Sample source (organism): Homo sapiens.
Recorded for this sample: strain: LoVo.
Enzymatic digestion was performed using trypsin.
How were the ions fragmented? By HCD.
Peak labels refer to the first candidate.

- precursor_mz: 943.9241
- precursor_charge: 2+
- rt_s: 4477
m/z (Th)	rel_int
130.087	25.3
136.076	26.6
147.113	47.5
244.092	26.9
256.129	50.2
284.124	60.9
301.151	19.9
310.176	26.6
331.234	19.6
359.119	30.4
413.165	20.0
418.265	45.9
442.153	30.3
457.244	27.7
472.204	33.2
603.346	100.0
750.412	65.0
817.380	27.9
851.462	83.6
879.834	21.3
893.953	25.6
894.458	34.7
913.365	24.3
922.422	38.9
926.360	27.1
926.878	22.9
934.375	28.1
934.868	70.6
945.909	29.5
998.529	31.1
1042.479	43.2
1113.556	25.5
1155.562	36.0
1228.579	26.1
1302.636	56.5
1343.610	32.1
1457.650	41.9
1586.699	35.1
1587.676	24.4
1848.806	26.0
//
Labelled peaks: 147.113: y_1, 331.234: y_3, 418.265: y_4, 603.346: y_6, 750.412: y_7, 851.462: y_8, 998.529: y_9, 1113.556: y_10, 1228.579: y_11, 1343.610: y_12, 1457.650: y_13, 1586.699: y_14, 301.151: b_2, 130.087: y_1-NH3, 284.124: b_2-NH3, 413.165: b_3-NH3, 244.092: int EN, 359.119: int END
Candidates:
1) [Carbamyl]-KEENDDDFTFGQSALK | almost certain
Mods: carbamylation on the N-terminus | Chemical formula: C80H119N21O32 | Monoisotopic mass: 1885.8330 Da | Precursor error: +0.3 ppm | Matched intensity: 50% | From protein: S1 RNA-binding domain-containing protein 1 (SRBD1, Q8N5C6) | Location: 167-182 | Observed mass: 1885.834 Da | Order not shown by the fragments: K1-E2, G11-Q12, A14-L15
Another precursor seems to contribute: LNEDIFIVDQHATDEK (2+, m/z 943.96): 472.204: b_4, 1042.479: y_9, 1155.562: y_10, 1302.636: y_11